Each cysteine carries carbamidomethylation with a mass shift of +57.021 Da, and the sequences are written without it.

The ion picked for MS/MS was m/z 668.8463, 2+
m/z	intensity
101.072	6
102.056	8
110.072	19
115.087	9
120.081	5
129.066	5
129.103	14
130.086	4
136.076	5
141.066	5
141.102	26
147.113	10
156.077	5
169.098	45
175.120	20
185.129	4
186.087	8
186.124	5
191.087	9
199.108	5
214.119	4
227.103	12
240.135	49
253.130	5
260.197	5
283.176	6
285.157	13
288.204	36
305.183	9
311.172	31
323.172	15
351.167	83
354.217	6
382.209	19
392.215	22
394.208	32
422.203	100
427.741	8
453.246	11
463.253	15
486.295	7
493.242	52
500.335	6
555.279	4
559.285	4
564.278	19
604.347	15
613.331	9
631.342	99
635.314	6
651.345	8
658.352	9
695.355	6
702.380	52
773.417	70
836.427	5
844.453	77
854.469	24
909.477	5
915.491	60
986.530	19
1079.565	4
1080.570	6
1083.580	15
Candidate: (-17.03)-QAAPAAAAAPAASGTK - 99%
Calculated monoisotopic mass: 1335.6783 Da | Matched intensity: 77% | Backbone bonds with an ion: 12 of 15 | Protein's organism: Streptomyces rimosus
Matched peaks:
imm Q: 101.07
y(1)-H2O: 129.10
y(1)-NH3: 130.09
internal AP-CO: 141.10
y(1): 147.11
internal AP: 169.10
internal AAA: 214.12
internal AAP: 240.14
internal AAAA: 285.16
y(3): 305.18
internal AAPA: 311.17
a(4): 323.17
b(4): 351.17
internal PAAAA: 382.21
y(4): 392.22
a(5): 394.21
b(5): 422.20
internal PAAAAA: 453.25
y(5): 463.25
b(6): 493.24
b(7): 564.28
y(15)++: 613.33
y(7): 631.34
b(8): 635.31
y(8): 702.38
y(9): 773.42
y(10): 844.45
y(11): 915.49
y(12): 986.53
y(13): 1083.58

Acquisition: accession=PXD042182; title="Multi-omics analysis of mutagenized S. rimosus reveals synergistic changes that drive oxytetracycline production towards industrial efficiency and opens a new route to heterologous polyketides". The sample derives from Streptomyces rimosus subsp. rimosus. Conditions of this sample: material: cells. Digestion of the proteins employed trypsin. Mass spectrometer used: Q Exactive HF. Fragment peaks have been charge-reduced to 1+ wherever their charge could be determined.